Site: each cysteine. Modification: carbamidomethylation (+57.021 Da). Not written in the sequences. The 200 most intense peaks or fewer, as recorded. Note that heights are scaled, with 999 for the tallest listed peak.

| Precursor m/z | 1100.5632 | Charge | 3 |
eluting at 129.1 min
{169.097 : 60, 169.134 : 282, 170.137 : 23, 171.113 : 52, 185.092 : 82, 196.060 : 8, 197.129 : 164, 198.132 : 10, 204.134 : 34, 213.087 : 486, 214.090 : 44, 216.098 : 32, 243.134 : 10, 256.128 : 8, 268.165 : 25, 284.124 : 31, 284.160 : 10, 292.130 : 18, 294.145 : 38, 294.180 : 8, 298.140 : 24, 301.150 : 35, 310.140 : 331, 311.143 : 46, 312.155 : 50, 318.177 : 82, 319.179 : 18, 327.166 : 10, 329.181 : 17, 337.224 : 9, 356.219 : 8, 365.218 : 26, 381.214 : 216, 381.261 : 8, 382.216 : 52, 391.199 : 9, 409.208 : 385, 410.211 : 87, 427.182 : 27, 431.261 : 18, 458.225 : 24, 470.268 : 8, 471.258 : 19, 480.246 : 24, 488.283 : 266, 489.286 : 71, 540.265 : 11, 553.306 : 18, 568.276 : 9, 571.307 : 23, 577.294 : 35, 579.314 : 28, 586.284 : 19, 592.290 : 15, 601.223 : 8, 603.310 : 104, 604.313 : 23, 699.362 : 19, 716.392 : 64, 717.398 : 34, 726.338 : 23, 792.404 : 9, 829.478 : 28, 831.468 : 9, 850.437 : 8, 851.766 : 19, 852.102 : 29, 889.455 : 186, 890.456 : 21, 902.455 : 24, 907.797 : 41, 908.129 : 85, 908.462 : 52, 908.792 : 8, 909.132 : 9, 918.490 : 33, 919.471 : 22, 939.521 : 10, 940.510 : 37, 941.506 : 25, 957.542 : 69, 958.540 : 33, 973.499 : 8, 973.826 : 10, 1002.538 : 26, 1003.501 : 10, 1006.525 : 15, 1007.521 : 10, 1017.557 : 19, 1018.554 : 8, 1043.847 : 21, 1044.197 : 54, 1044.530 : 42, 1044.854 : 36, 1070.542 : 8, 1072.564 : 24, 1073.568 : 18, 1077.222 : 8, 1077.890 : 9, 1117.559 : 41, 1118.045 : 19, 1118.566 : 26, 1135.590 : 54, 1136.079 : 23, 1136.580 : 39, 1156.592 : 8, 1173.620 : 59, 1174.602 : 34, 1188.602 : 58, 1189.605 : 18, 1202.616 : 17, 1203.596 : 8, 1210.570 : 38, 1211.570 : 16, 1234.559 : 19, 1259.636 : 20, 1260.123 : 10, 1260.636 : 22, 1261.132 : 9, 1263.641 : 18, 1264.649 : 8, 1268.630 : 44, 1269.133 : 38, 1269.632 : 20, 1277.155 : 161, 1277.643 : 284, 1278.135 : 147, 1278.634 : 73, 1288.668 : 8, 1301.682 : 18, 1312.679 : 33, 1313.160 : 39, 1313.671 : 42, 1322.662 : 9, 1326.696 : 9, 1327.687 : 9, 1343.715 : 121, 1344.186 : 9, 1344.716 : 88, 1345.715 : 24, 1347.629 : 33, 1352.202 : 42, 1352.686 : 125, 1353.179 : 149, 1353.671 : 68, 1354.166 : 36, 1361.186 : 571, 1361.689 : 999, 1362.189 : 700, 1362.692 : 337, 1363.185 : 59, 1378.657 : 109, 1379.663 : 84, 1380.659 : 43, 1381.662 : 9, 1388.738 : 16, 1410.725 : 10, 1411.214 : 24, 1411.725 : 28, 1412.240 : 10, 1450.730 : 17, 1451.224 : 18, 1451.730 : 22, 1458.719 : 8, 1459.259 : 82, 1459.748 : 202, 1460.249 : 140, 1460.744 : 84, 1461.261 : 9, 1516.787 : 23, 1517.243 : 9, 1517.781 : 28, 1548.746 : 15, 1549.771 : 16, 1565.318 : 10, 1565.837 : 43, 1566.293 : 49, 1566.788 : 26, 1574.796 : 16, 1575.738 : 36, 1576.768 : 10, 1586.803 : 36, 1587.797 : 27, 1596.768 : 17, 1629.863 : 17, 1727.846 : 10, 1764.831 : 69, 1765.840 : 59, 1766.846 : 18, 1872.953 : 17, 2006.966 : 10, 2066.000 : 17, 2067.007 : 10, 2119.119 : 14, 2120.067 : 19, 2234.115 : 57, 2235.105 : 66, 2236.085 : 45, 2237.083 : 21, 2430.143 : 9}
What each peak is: 204.134 -> y2 +GK | 318.177 -> y3 +N | 431.261 -> y4 +L | 488.283 -> y5 +G | 603.310 -> y6 +D | 716.392 -> y7 +L | 829.478 -> y8 +L | 957.542 -> y9 +Q | 1072.564 -> y10 +D | 1173.620 -> y11 +T | 1343.715 -> y13 +GL | 1586.803 -> y16 +GAD | 1135.590 -> y22++ | 1277.155 -> y25++ +PGE | 1361.186 -> y27++ +PA | 1410.725 -> y28++ +V | 1459.259 -> y29++ +P | 171.113 -> b2 +AV | 268.165 -> b3 +P | 480.246 -> b5 +DP | 579.314 -> b6 +V | 301.150 -> y3-NH3 | 471.258 -> y5-NH3 | 586.284 -> y6-NH3 | 699.362 -> y7-NH3 | 939.521 -> y9-H2O | 940.510 -> y9-NH3 | 470.268 -> y9-H2O++ | 1156.592 -> y11-NH3 | 1326.696 -> y13-NH3 | 1268.630 -> y25-NH3++ | 1352.686 -> y27-NH3++ | 1450.730 -> y29-NH3++ | 284.124 -> internal PGE | 294.180 -> internal PVP | 310.140 -> internal PDP | 312.155 -> internal VPD | 365.218 -> internal PVPA | 409.208 -> internal VPDP | 458.225 -> internal LTDQ | 553.306 -> internal PGELR | 577.294 -> internal PDPVPA | 311.143 -> internal PDP M+1 | 319.179 -> y3 M+1 | 410.211 -> internal VPDP M+1 | 489.286 -> y5 M+1 | 604.313 -> y6 M+1 | 717.398 -> y7 M+1 | 941.506 -> y9-NH3 M+1 | 958.540 -> y9 M+1 | 1073.568 -> y10 M+1 | 1269.133 -> y25-NH3++ M+1 | 1269.632 -> y25-NH3++ M+2 | 1344.716 -> y13 M+1 | 1345.715 -> y13 M+2 | 1353.179 -> y27-NH3++ M+1 | 1353.671 -> y27-NH3++ M+2 | 1354.166 -> y27-NH3++ M+3 | 1361.689 -> y27++ M+1 | 1362.189 -> y27++ M+2 | 1362.692 -> y27++ M+3 | 1411.214 -> y28++ M+1 | 1411.725 -> y28++ M+2 | 1451.224 -> y29-NH3++ M+1 | 1451.730 -> y29-NH3++ M+2 | 1587.797 -> y16 M+1
Candidates:
  AVPDPVPAPGELREGVEGADGLTDQLLDGLNGK (confident)
Mods: none
Elemental formula: C142H231N39O51
Monoisotopic mass: 3298.6681 Da
Backbone bonds with an ion: 19 of 32
Taxon: Ruegeria pomeroyi
Apparently also in the isolation window: IDPGEAMDKNLYDLPAEELADIPTVCGSLR/3 at m/z 1101.53, with 592.290 -> y5 | 792.404 -> y7 | 889.455 -> y8 | 1002.538 -> y9 | 1188.602 -> y11 | 1301.682 -> y12 | 1347.629 -> b12 | 1575.738 -> b14

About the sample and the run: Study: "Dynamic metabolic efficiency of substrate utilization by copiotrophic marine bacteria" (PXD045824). Species listed for the study: Alteromonas macleodii and Ruegeria pomeroyi DSS-3. Sample details: strain: DSS-3; material: cells; medium: acetate. The digestion used trypsin. Spectra from Orbitrap Fusion.